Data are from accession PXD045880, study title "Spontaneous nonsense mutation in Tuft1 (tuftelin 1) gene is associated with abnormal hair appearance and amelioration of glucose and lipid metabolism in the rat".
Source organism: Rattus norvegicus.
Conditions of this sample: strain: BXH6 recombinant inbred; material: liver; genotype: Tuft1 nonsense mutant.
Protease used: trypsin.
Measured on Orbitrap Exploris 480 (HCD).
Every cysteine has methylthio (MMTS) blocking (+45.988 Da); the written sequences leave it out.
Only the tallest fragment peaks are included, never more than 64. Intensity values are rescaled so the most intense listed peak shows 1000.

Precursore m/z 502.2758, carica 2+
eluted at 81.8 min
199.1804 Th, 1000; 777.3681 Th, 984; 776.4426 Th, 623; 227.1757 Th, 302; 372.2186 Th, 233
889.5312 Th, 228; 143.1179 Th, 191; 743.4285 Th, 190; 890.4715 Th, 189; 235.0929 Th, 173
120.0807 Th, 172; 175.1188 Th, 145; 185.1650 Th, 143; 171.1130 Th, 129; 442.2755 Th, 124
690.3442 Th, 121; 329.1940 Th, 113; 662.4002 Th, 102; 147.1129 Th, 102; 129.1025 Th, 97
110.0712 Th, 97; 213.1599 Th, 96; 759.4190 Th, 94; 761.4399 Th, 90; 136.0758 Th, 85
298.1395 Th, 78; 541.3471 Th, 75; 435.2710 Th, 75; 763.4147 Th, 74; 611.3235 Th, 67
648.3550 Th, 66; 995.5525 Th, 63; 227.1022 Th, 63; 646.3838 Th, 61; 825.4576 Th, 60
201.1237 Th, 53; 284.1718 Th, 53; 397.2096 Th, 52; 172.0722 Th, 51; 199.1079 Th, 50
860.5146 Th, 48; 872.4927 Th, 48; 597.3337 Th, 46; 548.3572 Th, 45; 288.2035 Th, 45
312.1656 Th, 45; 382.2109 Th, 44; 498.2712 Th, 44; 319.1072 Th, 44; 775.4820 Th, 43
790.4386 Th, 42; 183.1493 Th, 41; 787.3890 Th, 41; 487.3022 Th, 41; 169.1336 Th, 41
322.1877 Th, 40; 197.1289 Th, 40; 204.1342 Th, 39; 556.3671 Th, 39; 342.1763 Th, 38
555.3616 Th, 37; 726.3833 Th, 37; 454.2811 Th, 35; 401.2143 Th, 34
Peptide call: LLSCVLGPR
Certainty: confident
Formula: C43H78N12O11S2; Monoisotopic mass: 1002.5354 Da; Mass error: +1.6 ppm; Backbone bonds with an ion: 6 of 8; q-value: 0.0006; Residues whose order the peaks leave open: G7-P8
Fragment ions:
* 175.1188 = y1
* 199.1804 = a2
* 227.1757 = b2
* 312.1656 = y3-17
* 329.1940 = y3
* 442.2755 = y4
* 541.3471 = y5
* 690.3442 = y6
* 777.3681 = y7